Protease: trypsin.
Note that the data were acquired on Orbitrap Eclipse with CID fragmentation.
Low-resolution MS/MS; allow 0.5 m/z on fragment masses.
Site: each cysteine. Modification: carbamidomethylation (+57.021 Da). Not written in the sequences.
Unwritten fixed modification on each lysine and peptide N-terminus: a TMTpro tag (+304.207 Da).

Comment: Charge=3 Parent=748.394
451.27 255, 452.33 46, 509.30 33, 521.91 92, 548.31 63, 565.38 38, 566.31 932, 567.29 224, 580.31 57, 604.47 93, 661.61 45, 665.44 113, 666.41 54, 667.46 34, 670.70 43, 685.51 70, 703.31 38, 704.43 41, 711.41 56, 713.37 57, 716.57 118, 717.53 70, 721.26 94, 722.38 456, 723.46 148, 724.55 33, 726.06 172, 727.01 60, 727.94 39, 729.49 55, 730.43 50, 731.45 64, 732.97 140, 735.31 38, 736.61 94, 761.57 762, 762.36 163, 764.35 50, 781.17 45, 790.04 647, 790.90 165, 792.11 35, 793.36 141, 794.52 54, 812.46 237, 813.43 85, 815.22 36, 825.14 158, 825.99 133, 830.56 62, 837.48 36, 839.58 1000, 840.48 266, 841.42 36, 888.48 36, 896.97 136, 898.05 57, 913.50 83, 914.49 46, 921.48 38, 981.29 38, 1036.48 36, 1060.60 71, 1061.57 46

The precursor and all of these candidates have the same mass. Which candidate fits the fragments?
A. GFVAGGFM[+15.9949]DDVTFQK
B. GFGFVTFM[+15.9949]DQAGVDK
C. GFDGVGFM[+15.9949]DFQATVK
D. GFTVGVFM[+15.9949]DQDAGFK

B - GFGFVTFM[+15.9949]DQAGVDK.

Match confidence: high, 99%
Annotated peaks: y1 at 451.27 | y3 at 665.44 | y4 at 722.38 | y5 at 793.36 | y6 at 921.48 | y7 at 1036.48 | y10(2+) at 716.57 | b2 at 509.30 | b4 at 713.37 | b5 at 812.46 | b6 at 913.50 | b7 at 1060.60 | b8(2+) at 604.47 | b10(2+) at 726.06 | b11(2+) at 761.57 | b12(2+) at 790.04 | b14(2+) at 896.97 | y4-H2O at 704.43 | b7-H2O(2+) at 521.91 | y2 or b3 at 566.31 | y12(2+) or b13(2+) at 839.58 | y1 iso1 at 452.33 | y3 iso1 at 666.41 | y4 iso1 at 723.46 | y5 iso1 at 794.52 | b5 iso1 at 813.43 | b6 iso1 at 914.49 | b7 iso1 at 1061.57